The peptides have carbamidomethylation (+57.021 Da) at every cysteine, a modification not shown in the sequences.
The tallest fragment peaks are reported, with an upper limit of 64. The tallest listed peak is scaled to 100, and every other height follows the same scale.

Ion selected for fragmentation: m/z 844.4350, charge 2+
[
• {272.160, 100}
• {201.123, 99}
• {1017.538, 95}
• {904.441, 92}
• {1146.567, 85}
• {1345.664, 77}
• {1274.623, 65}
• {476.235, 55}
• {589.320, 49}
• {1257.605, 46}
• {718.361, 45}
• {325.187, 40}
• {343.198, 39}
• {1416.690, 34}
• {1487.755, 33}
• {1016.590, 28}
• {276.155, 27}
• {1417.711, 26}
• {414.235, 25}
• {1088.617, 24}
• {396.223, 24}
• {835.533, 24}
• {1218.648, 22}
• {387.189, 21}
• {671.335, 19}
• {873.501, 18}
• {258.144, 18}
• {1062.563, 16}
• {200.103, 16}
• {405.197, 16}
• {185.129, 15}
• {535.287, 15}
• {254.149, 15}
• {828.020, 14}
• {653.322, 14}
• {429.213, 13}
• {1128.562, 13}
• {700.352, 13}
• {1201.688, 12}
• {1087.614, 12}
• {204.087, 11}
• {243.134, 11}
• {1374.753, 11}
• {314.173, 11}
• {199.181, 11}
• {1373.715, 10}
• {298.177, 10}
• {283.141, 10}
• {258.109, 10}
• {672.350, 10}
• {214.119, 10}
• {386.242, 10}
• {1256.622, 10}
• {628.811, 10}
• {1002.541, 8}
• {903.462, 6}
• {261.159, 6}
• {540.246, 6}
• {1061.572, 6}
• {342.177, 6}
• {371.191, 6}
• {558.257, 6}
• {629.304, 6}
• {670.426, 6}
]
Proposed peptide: SLAAAQELWELAEQ(deam)K (secure)
Calculated mass: 1686.8465 Da; Matched intensity: 72%; Protein match: Biliverdin reductase A (BLVRA, P53004); Location: 103-117; Taxon: Homo sapiens; Order taken from the database: S1-L2, Q14-K15
Marked peaks: y2 +Q(deam)K at 276.155, y3 +E at 405.197, y4 +A at 476.235, y5 +L at 589.320, y6 +E at 718.361, y7 +W at 904.441, y9 +EL at 1146.567, y10 +Q at 1274.623, y11 +A at 1345.664, y12 +A at 1416.690, b2 +SL at 201.123, b3 +A at 272.160, b4 +A at 343.198, b5 +A at 414.235, b7 +QE at 671.335, y2-H2O at 258.144, y3-H2O at 387.189, y6-H2O at 700.352, y9-H2O at 1128.562, y10-H2O at 1256.622, y10-NH3 at 1257.605, y10-H2O^2 at 628.811, y10-NH3^2 at 629.304, b3-H2O at 254.149, b4-H2O at 325.187, b5-H2O at 396.223, b7-H2O at 653.322, a5 at 386.242, int. LA at 185.129, int. AQ at 200.103, int. AAA at 214.119, int. EL at 243.134, int. QE at 258.109, int. ELA at 314.173, int. AAAQ at 342.177, int. QEL at 371.191, int. ELW at 429.213, int. ELWE at 558.257

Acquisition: Source species: Homo sapiens. The sample: run type: fraction series; material: cell lysate tryptic digest; method: 2D SCX-RP UHPLC-MS/MS, long gradients; fraction: SCX 20 mM salt step. Which fragmentation method? HCD.